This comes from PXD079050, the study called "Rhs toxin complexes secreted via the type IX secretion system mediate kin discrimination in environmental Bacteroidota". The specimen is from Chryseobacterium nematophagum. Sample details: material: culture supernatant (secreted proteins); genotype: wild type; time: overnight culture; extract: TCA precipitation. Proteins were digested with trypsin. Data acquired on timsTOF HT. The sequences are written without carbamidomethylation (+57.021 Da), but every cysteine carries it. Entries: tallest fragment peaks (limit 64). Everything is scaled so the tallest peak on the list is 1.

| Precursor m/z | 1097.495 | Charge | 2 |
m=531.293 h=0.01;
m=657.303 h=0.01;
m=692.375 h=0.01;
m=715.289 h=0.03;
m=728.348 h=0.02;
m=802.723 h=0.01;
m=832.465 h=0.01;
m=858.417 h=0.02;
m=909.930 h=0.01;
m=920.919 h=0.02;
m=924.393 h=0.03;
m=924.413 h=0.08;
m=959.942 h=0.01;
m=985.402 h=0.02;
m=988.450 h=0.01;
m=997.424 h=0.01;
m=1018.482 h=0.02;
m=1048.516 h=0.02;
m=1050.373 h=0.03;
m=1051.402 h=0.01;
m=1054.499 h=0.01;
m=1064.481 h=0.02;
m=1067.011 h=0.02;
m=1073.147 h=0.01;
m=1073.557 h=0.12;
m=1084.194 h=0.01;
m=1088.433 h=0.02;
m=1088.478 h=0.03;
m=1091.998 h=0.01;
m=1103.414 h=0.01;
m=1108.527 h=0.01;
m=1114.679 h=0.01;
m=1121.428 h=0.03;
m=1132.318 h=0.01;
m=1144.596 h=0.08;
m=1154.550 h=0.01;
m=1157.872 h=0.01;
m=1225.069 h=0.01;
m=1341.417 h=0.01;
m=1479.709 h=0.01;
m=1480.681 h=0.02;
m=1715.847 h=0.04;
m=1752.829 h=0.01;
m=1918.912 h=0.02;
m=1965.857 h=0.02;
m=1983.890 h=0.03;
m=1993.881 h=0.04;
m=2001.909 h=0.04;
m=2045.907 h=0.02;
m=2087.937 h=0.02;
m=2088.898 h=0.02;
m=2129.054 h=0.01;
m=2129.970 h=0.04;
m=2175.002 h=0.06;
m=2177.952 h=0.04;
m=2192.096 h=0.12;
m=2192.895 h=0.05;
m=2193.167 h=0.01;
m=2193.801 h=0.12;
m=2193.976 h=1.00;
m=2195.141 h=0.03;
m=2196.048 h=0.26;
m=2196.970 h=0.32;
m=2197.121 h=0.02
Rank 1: EM[Oxidation]SDPNM[Oxidation]NVAPGSTSLGVEAR (0.90)
Modifications: oxidation on M2 and oxidation on M7 | Theoretical neutral mass: 2192.9678 Da | Matched intensity: 42% | From protein: HmuY protein (D1632_13140, A0A3M7L735) | Position in protein: 161-181 | Species: Chryseobacterium nematophagum | Observed mass: 2192.975 Da | Order not fixed by the main ion series: E1-D4, P5-V9, P11-S13, T14-L16, G17-R21
Fragment ions:
y5	531.293
y8	832.465
y17^2+	858.417
b9	1050.373
y11	1073.557
precursor-H2O^2+	1088.478
b10-H2O	1103.414
b10	1121.428
y12	1144.596
y17	1715.847
precursor	2193.976